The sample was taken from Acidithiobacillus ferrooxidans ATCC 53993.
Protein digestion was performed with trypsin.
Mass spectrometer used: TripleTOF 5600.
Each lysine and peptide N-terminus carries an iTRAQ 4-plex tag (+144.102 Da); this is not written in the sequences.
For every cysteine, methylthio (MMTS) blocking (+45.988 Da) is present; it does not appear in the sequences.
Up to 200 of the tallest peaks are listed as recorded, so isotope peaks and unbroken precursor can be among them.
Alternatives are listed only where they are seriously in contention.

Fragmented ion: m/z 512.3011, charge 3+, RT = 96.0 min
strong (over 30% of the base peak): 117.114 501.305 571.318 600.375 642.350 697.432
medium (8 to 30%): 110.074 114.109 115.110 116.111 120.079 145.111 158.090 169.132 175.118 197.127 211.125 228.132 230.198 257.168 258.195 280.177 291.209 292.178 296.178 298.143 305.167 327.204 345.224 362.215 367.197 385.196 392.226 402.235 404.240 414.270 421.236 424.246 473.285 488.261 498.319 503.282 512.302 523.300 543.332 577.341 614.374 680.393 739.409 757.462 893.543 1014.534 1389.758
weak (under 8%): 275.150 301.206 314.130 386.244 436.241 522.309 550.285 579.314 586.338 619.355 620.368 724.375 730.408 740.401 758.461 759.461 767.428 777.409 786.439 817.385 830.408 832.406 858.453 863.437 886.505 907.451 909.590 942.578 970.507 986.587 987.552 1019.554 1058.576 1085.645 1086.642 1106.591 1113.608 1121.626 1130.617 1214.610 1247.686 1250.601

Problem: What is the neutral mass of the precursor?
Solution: 1533.881 Da, i.e. (m/z − 1.00728) × 3.

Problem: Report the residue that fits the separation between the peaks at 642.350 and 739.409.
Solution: Observed 97.059, residue mass 97.053, matched to proline (P).

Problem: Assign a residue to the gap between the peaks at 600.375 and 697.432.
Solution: The gap comes to 97.057. The residue that fits is proline (P), residue mass 97.053.

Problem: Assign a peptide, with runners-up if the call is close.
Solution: {"ISPEAPVPVVQVR": "99%"}

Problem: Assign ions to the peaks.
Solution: [(114.109, "reporter"), (115.110, "reporter"), (116.111, "reporter"), (117.114, "reporter"), (158.090, "y1-NH3"), (169.132, "int. PV-CO"), (175.118, "y1"), (197.127, "int. PV"), (228.132, "int. VQ"), (230.198, "a1"), (258.195, "b1"), (292.178, "y5-NH3(2+)"), (314.130, "int. SPE"), (345.224, "b2"), (501.305, "y4"), (512.302, "p(3+)"), (571.318, "b4"), (600.375, "y5"), (642.350, "b5"), (680.393, "y6-NH3"), (697.432, "y6"), (739.409, "b6"), (893.543, "y8")]

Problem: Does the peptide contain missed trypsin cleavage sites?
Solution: No missed cleavages.